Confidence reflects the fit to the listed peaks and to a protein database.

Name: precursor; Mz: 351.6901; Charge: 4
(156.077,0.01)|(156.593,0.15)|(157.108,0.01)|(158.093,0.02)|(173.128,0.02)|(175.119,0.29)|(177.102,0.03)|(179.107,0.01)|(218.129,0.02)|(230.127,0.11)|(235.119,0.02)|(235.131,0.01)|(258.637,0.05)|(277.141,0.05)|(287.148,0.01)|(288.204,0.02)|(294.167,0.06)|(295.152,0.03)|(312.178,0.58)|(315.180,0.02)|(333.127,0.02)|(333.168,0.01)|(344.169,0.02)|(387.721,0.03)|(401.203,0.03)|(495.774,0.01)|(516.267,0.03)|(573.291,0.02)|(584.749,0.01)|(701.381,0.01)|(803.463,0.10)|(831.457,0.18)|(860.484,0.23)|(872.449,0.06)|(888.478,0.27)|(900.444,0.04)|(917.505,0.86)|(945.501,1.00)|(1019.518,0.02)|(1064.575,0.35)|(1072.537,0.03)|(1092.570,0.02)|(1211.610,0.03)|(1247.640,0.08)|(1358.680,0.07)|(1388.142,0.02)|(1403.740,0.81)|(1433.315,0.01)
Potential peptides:
#1 KFKHFQEFHR, probability 0.75
Neutral mass: 1402.731 Da
Annotated peaks:
y1+: 175.12
y2+: 312.18
y2++: 156.59
y3++: 230.13
b7+: 945.50
b8+: 1092.57
y1-H2O+: 157.11
y1-NH3+: 158.09
y2-H2O+: 294.17
y2-NH3+: 295.15
b9-H2O+: 1211.61
a7+: 917.51
a8+: 1064.58
p+: 1403.74

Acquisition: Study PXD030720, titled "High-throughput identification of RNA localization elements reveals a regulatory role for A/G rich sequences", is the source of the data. Organism: Mus musculus. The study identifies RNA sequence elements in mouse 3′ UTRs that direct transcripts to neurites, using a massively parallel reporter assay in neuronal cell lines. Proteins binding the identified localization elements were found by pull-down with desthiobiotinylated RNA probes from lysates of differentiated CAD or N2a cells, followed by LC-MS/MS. Conditions of this sample: material: RNA pull-down eluate from differentiated neuronal cell lysate; extract: desthiobiotinylated RNA affinity purification. The peptides result from digestion with trypsin. Instrument: Q Exactive HF. Charge deconvolution was applied to those fragments whose charge was readable.